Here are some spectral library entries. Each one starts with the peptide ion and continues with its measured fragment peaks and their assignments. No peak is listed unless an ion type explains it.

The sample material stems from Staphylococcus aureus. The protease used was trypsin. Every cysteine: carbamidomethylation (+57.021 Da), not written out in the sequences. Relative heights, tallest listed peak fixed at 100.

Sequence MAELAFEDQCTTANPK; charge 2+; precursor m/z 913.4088
129.102 <6.3%> (y1-H2O)
147.113 <5.4%> (y1)
157.134 <10.1%> (internal-LA-CO)
175.090 <25.4%> (a2)
185.129 <22.3%> (internal-LA)
201.087 <12.3%> (internal-AE)
203.085 <47.3%> (b2)
215.139 <7.3%> (internal-EL-CO)
219.113 <7.8%> (internal-AF)
226.155 <4.4%> (y2-H2O)
243.135 <12.4%> (internal-EL)
244.166 <39.9%> (y2)
296.160 <4.3%> (internal-AEL-H2O)
314.172 <26.6%> (internal-AEL)
332.128 <81.0%> (b3)
341.183 <9.0%> (y3-NH3)
358.208 <26.9%> (y3)
385.207 <15.7%> (internal-AELA)
417.215 <5.2%> (a4)
429.245 <10.1%> (y4)
445.212 <20.1%> (b4)
488.254 <6.9%> (a5)
516.248 <15.9%> (b5)
530.291 <13.8%> (y5)
631.340 <12.5%> (y6)
791.373 <17.3%> (y7)
902.407 <5.8%> (y8-NH3)
919.435 <18.7%> (y8)
1034.457 <44.7%> (y9)
1145.483 <4.3%> (y10-H2O)
1146.485 <4.6%> (y10-H2O M+1)
1163.500 <52.9%> (y10)
1293.548 <7.7%> (y11-NH3)
1310.572 <100.0%> (y11)
1381.606 <63.1%> (y12)
1494.680 <17.2%> (y13)
Chance of being right: 99%

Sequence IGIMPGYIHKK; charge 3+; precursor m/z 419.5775
104.053 <82.0%> (imm M)
110.072 <15.3%> (imm H)
129.102 <23.7%> (y1-H2O)
130.086 <9.8%> (y1-NH3)
136.076 <63.0%> (imm Y)
143.118 <50.8%> (a2)
147.113 <15.1%> (y1)
155.082 <12.7%> (internal-PG)
171.113 <41.9%> (b2)
217.136 <16.6%> (internal-IM-CO)
245.132 <3.8%> (internal-IM)
251.151 <3.8%> (internal-IH)
266.161 <20.8%> (internal-HK)
275.208 <8.9%> (y2)
284.197 <8.0%> (b3)
302.152 <5.8%> (internal-GIM)
318.144 <7.6%> (internal-PGY)
412.267 <25.3%> (y3)
421.748 <100.0%> (y7++)
487.267 <26.8%> (y8++)
525.352 <11.7%> (y4)
568.289 <17.3%> (internal-PGYIH)
572.320 <5.9%> (y10++)
688.412 <7.9%> (y5)
696.382 <21.6%> (internal-PGYIHK)
745.436 <22.2%> (y6)
842.488 <99.6%> (y7)
973.525 <11.7%> (y8)
Chance of being right: 99%

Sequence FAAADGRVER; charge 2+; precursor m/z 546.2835
112.087 <6.1%> (imm R-NH3)
115.087 <4.4%> (internal-AA-CO)
120.081 <47.8%> (imm F)
143.081 <3.8%> (internal-AA)
158.092 <2.7%> (y1-NH3)
175.119 <50.1%> (y1)
191.118 <34.2%> (a2)
219.113 <42.5%> (b2)
290.151 <17.0%> (b3)
304.162 <2.6%> (y2)
308.680 <100.0%> (y5++)
361.186 <2.3%> (b4)
366.191 <3.9%> (y6++)
401.713 <2.8%> (y7++)
403.232 <3.7%> (y3)
428.717 <4.5%> (y8-NH3++)
437.231 <14.8%> (y8++)
442.242 <4.5%> (internal-GRVE)
472.750 <14.3%> (y9++)
476.215 <3.8%> (b5)
537.279 <12.6%> (prec-H2O++)
537.774 <10.4%> (prec-NH3++)
599.326 <9.1%> (y5-NH3)
616.354 <6.4%> (y5)
689.338 <2.7%> (b7)
714.353 <10.9%> (y6-NH3)
731.379 <2.5%> (y6)
785.393 <13.3%> (y7-NH3)
855.445 <3.6%> (y8-H2O)
856.427 <20.7%> (y8-NH3)
889.449 <3.7%> (a9)
917.447 <15.3%> (b9)
927.468 <6.2%> (y9-NH3)
Chance of being right: 99%

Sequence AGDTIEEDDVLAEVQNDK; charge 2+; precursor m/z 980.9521
327.129 <55.6%> (b4-H2O)
345.141 <61.8%> (b4)
376.183 <28.3%> (y3)
440.214 <24.2%> (b5-H2O)
458.223 <26.9%> (b5)
504.240 <50.9%> (y4)
603.311 <52.2%> (y5)
732.358 <36.6%> (y6)
803.387 <91.6%> (y7)
916.476 <60.0%> (y8)
1130.570 <26.9%> (y10)
1245.595 <47.8%> (y11)
1374.645 <65.3%> (y12)
1503.678 <100.0%> (y13)
Chance of being right: 99%